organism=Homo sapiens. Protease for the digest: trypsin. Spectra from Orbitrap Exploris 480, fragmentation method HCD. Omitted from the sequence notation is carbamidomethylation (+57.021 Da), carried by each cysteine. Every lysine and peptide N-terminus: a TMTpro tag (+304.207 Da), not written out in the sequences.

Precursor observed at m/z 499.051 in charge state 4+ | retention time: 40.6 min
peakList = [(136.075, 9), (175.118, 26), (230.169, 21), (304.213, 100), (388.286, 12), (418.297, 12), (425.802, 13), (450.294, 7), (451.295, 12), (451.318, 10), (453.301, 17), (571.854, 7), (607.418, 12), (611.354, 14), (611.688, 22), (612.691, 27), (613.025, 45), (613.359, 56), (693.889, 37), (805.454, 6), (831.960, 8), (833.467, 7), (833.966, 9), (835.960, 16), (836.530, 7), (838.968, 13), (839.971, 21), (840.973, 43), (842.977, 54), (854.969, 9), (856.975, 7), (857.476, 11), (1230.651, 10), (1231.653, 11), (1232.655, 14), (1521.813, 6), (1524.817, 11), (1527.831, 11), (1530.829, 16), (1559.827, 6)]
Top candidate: IKYEEDKR
Confidence in the match: 0.99
Cleavages seen: 5 of 7
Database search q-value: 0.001
Protein match: Nexilin (NEXN, Q0ZGT2)
Protein positions: 202-209
Order not fixed by the main ion series: Y3-E4, E5-D6
Fragment assignments: 136.075 immonium Y, 175.118 y1, 304.213 y2++, 418.297 b1, 425.802 b2++, 571.854 b4++, 607.418 y2, 693.889 b6++